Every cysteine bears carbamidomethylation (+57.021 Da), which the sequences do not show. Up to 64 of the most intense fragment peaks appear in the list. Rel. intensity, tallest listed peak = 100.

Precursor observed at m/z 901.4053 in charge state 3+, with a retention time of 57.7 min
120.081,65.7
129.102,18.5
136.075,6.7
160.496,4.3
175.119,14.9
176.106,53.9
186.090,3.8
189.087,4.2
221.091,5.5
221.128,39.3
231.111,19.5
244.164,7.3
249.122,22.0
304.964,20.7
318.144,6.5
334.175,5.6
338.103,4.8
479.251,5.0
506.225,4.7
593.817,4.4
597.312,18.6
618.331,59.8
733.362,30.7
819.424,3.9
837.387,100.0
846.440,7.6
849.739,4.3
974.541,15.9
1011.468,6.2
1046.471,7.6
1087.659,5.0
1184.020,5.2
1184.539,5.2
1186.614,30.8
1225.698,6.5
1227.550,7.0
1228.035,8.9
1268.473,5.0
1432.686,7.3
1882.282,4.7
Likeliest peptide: FTSSSTASSYNHMDPDKLN[+0.9840]GLWSR
Estimated probability: 90%
Chemical formula: C116H172N32O41S
Monoisotopic mass: 2701.2078 Da
Bonds covered: 10 of 23
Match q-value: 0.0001
Protein: Torsin-1A-interacting protein 1 (Tor1aip1, Q921T2)
Protein positions: 552-575
Taxon: Mus musculus
Residues the ladder does not order: F1-T2, S4-T6, A7-H12, M13-D14, P15-D16, G20-S23
Fragment annotation: 120.081 -> imm(F), 136.075 -> imm(Y), 175.119 -> y1, 189.087 -> internal-TS, 221.128 -> a2, 231.111 -> b2-H2O, 249.122 -> b2, 318.144 -> b3-H2O, 593.817 -> y10^2, 618.331 -> y5, 733.362 -> y6, 846.440 -> y7, 974.541 -> y8, 1046.471 -> y18^2, 1184.020 -> y21^2, 1186.614 -> y10, 1227.550 -> y22^2, 1432.686 -> y12

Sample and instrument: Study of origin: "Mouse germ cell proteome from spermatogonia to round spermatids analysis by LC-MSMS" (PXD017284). Sample origin: Mus musculus. Sample details: material: male germ cells; fraction: fraction 3. Proteolytic enzyme: trypsin. Fragmentation was carried out by HCD, with Q Exactive HF as the instrument.